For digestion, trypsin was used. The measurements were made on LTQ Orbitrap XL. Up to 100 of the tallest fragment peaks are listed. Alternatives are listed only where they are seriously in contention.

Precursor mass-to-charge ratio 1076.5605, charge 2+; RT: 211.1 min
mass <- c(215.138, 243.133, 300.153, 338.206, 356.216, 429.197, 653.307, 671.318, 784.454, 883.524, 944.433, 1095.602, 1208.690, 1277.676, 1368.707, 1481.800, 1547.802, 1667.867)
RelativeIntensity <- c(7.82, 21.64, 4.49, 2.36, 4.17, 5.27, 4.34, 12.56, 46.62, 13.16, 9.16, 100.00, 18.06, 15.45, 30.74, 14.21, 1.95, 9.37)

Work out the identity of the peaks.
784.454  y_7
883.524  y_8 +V
1095.602  y_10 +PD
1208.690  y_11 +L
1368.707  y_12 +C[Carbamidomethyl]
1481.800  y_13 +L
1667.867  y_15 +GE
243.133  b_2 +EI
356.216  b_3 +L
671.318  b_6 +EGE
944.433  b_8 +LC[Carbamidomethyl]
338.206  b_3-H2O
653.307  b_6-H2O
215.138  a_2
300.153  internal LEG
429.197  internal LEGE

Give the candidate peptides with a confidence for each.
EILEGELC[Carbamidomethyl]LPDVPQEVLAK (very high, 99%)

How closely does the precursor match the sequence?
The mass error is -3.2 ppm, as the calculated m/z is 1076.5639.

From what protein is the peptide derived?
Cofactor of beta-methylthiolation of ribosomal protein S12 (ycaO, Q88GU7), residues 352 to 370.

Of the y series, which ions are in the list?
y7, y8, y10, y11, y12, y13 and y15.